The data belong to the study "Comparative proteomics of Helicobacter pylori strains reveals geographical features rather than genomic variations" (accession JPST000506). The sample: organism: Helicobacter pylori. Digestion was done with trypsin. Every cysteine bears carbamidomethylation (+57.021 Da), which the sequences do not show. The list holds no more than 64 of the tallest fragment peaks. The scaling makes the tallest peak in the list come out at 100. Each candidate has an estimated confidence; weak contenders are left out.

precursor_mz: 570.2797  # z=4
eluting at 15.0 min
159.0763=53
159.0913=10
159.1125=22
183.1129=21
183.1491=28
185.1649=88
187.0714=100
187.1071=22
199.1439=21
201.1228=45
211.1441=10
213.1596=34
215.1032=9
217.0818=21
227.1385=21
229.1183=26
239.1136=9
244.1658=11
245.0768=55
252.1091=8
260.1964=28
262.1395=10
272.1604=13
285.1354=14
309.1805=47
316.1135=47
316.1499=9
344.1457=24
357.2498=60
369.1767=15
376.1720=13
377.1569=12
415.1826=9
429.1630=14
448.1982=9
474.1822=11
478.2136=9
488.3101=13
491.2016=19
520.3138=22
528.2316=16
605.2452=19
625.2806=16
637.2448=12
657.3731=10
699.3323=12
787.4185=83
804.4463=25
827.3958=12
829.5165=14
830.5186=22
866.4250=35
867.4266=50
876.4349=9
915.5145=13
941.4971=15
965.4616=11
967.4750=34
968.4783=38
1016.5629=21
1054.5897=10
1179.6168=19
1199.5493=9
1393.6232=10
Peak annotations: y2 (260.1964); y3 (357.2498); y4 (520.3138); y5 (657.3731); y6 (804.4463); y7 (941.4971); y8 (1054.5897); y6-NH3 (787.4185); b2-H2O (239.1136); b3-H2O (376.1720); b3-NH3 (377.1569); b4-NH3 (491.2016); b5-NH3 (605.2452); internal ESV (316.1499); internal FHY (448.1982)
Sequence: QQHNNTGESVELHFHYPIK (0.90)
Elemental formula: C101H148N30O31 | Theoretical neutral mass: 2277.0927 Da | Mass error: -1.3 ppm | Explained intensity: 23% | Cleavages seen: 7 of 18 | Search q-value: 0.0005 | Observed mass: 2277.090 Da